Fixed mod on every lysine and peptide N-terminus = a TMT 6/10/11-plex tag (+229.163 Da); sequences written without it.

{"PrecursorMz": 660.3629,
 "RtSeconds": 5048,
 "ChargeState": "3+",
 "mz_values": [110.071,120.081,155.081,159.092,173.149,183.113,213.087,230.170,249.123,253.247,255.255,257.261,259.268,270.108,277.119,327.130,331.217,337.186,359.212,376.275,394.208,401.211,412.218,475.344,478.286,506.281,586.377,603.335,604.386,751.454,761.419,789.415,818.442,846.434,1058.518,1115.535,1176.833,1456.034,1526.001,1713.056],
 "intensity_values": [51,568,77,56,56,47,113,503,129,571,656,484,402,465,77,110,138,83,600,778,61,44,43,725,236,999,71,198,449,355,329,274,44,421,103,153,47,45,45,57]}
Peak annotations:
y1 +K	376.275
y2 +V	475.344
y3 +E	604.386
y4 +F	751.454
b1 +E	359.212
b2 +F	506.281
b3 +P	603.335
b4 +W	789.415
b5 +G	846.434
b7 +PD	1058.518
b8 +G	1115.535
y3-H2O	586.377
a1	331.217
a2	478.286
a4	761.419
a5	818.442
internal GP	155.081
internal PD	213.087
internal FE-CO	249.123
internal GPD	270.108
internal FE	277.119
internal GPDG	327.130
F immonium	120.081
W immonium	159.092
cleaved tag	230.170
First choice: EFPWGPDGLFEVK
How sure: confident
Other candidates: none found
PTMs: only the fixed ones
Chemical formula: C90[13C]8H141N17[15N]2O24
Theoretical neutral mass: 1978.0606 Da
Precursor error: +3.2 ppm
Share of listed intensity explained: 75%
Cleavages seen: 11 of 12
Protein match: Cytochrome c oxidase subunit 6A (KIW84_042461, A0A9D5AMQ1)
Neutral mass: 1978.067 Da
Residues the ladder does not order: P6-D7

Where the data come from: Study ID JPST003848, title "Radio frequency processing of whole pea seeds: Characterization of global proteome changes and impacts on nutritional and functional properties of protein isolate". The sample originates from Lathyrus oleraceus subsp. oleraceus. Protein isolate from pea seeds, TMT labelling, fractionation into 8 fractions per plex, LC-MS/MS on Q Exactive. Conditions of this sample: material: seed protein isolate. The protein sample was treated with trypsin for digestion. MS/MS acquired on Q Exactive.